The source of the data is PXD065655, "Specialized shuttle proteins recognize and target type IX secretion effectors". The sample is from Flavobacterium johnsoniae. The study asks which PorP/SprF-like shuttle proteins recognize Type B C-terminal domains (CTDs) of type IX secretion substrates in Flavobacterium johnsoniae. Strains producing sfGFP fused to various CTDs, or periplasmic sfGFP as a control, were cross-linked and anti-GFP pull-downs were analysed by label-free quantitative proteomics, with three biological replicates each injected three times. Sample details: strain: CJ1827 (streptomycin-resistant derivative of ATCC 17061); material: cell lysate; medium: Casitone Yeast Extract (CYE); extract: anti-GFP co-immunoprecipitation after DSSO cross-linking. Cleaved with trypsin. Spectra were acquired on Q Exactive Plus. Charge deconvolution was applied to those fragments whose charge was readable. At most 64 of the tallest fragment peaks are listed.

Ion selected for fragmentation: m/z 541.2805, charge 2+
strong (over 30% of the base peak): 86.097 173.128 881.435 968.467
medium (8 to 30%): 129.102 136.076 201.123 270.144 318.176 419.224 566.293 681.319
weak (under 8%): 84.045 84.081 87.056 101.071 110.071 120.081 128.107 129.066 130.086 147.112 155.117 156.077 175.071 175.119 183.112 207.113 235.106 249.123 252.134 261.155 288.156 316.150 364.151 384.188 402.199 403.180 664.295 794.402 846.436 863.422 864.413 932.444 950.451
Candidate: ISSIDFTGNK
Assignment confidence: high
Monoisotopic mass: 1080.5451 Da | Error: +1.2 ppm | Matched intensity: 92% | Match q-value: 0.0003
Interpreted peaks: [(147.112, "y1"), (261.155, "y2"), (318.176, "y3"), (419.224, "y4"), (566.293, "y5"), (681.319, "y6"), (794.402, "y7"), (881.435, "y8"), (968.467, "y9"), (201.123, "b2"), (288.156, "b3"), (129.102, "y1-H2O"), (130.086, "y1-NH3"), (402.199, "y4-NH3"), (664.295, "y6-NH3"), (863.422, "y8-H2O"), (864.413, "y8-NH3"), (950.451, "y9-H2O"), (183.112, "b2-H2O"), (270.144, "b3-H2O"), (173.128, "a2"), (175.071, "internal SS"), (249.123, "internal FT"), (316.150, "internal SID"), (364.151, "internal DFT"), (403.180, "internal SSID"), (84.081, "imm(K-NH3)"), (86.097, "imm(L/I)"), (87.056, "imm(N)"), (120.081, "imm(F)")]